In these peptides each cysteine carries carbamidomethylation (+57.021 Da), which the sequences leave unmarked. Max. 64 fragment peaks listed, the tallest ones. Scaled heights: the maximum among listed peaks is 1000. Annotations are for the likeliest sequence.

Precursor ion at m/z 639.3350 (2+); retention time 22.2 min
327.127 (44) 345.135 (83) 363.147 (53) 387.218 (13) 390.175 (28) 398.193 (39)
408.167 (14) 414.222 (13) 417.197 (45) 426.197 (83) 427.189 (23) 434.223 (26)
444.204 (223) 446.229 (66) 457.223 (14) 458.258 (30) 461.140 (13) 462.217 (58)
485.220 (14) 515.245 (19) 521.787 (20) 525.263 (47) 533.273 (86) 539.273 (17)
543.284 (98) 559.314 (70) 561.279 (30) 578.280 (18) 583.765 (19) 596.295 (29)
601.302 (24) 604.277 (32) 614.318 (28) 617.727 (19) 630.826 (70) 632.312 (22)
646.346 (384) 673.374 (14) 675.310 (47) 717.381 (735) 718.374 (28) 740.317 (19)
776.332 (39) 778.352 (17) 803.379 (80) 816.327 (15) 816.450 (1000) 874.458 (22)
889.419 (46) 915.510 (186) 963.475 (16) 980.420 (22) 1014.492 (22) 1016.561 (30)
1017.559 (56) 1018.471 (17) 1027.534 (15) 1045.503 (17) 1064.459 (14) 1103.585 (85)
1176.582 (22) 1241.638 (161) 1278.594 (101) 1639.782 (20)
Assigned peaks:
b4-H2O	345.135
b4	363.147
STVV internal	387.218
a5	434.223
b5-H2O	444.204
y4	446.229
y9++	458.258
b5	462.217
y11-H2O++	543.284
y5	559.314
b6	561.279
b7-H2O	614.318
precursor-NH3++	630.826
b7	632.312
y6	646.346
y7	717.381
y8	816.450
y9	915.510
b11-H2O	1014.492
y10	1016.561
y11	1103.585
Plausible peptides:
- SSSTVVASLEAAR - 0.99
PTMs: none
Formula: C52H92N16O21
Precursor error: -5.4 ppm
Explained intensity: 70%
Cleavages seen: 8 of 12
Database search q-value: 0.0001
Protein: Fructose-bisphosphate aldolase (PDIGIT_LOCUS13135, A0A9W4UQG6)
Protein's organism: Periconia digitata
Measured neutral mass: 1276.655 Da
Residues the ladder does not order: E10-R13

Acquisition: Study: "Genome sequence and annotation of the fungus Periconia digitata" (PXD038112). Organism: Periconia digitata. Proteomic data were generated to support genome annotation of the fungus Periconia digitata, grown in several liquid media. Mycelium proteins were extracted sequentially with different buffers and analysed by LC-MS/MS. Conditions of this sample: strain: Y3 (CNCM I-4278); material: mycelium. Digest: trypsin. Note that the instrument was timsTOF Pro.